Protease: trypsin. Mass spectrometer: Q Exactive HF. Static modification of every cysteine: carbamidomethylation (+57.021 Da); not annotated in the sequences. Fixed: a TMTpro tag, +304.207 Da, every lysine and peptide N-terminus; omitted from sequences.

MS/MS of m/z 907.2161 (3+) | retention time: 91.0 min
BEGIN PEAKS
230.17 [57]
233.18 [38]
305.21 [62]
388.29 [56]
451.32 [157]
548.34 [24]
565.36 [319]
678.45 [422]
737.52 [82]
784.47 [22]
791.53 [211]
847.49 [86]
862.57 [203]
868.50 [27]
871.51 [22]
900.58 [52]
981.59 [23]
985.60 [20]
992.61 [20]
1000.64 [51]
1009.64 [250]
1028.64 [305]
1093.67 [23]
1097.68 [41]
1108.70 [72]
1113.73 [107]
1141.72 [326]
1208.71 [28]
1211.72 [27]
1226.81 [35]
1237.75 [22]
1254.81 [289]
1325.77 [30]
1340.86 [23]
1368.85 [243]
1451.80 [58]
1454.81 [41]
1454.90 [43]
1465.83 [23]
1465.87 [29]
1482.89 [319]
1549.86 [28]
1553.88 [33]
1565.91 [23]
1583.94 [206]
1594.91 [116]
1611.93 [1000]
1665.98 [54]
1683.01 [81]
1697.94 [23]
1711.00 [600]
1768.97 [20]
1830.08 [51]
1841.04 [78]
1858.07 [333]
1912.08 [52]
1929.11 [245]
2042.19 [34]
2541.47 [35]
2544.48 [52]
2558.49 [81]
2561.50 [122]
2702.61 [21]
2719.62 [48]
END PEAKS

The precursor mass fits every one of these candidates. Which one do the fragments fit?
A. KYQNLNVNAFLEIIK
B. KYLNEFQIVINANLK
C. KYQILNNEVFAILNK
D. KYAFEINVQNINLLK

Candidate C. Matching the b and y ions to the spectrum gives 4 for A, 5 for B, 21 for C and 5 for D.

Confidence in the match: 99%
Identified fragments: intact tag = 305.21 | y1 = 451.32 | y2-NH3 = 548.34 | y2 = 565.36 | y3 = 678.45 | b1 = 737.52 | y4 = 791.53 | b9-NH3(2+) = 847.49 | y5 = 862.57 | b2 = 900.58 | y6-NH3 = 992.61 | a3 = 1000.64 | y6 = 1009.64 | b3 = 1028.64 | y7 = 1108.70 | a4 = 1113.73 | b4 = 1141.72 | a5 = 1226.81 | y8 = 1237.75 | b5 = 1254.81 | a6 = 1340.86 | b6 = 1368.85 | a7 = 1454.90 | y10 = 1465.83 | b7-NH3 = 1465.87 | b7 = 1482.89 | a8 = 1583.94 | b8-NH3 = 1594.91 | b8 = 1611.93 | a9 = 1683.01 | b9 = 1711.00 | a10 = 1830.08 | b10-NH3 = 1841.04 | b10 = 1858.07 | b11-NH3 = 1912.08 | b11 = 1929.11 | b12 = 2042.19 | prec = 2719.62